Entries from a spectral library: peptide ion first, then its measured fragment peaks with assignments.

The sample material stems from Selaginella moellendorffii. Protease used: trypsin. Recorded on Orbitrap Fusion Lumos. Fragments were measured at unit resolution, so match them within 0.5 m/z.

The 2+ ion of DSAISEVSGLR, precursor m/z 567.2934
256.08=10.1
274.11=13.3 b3
345.28=19.4 y3
359.23=10.2
387.26=24.6 b4
388.25=4.3 b4 iso1
432.42=17.5 y4
433.41=5.3 y4 iso1
466.51=5.8 y9^2
474.55=14.6
475.38=4.5
487.45=9.1
495.82=7.3
510.71=11.5
522.92=5.3
529.24=4.2
531.48=21.1 y5
532.43=4.2 y5 iso1
533.61=4.0
534.79=4.0
549.41=15.6
551.56=4.7
554.69=14.0
555.53=15.3
556.81=4.8
557.83=9.1
558.59=43.0 precursor-H2O^2
559.51=4.2
560.64=5.6
585.34=4.5 b6-H2O
603.44=8.7 b6
634.30=4.1
655.65=15.9
656.58=6.4
660.52=19.2 y6
661.65=7.6 y6 iso1
673.72=4.2
684.42=4.8 b7-H2O
686.63=4.7
691.57=7.2
692.72=5.9
693.66=4.8
702.44=14.6 b7
703.59=4.3 b7 iso1
708.54=4.2
729.36=8.8
742.63=12.1
743.41=7.6
744.32=4.6
747.54=100.0 y7
748.51=38.4 y7 iso1
749.30=4.6
757.68=6.8
767.69=6.5
771.55=6.5 b8-H2O
789.53=21.7 b8
790.58=8.9 b8 iso1
828.35=3.9
860.64=27.4 y8
861.57=9.0 y8 iso1
931.83=6.0
948.60=13.7
949.69=8.3
959.72=10.0 b10
Estimated probability: 0.99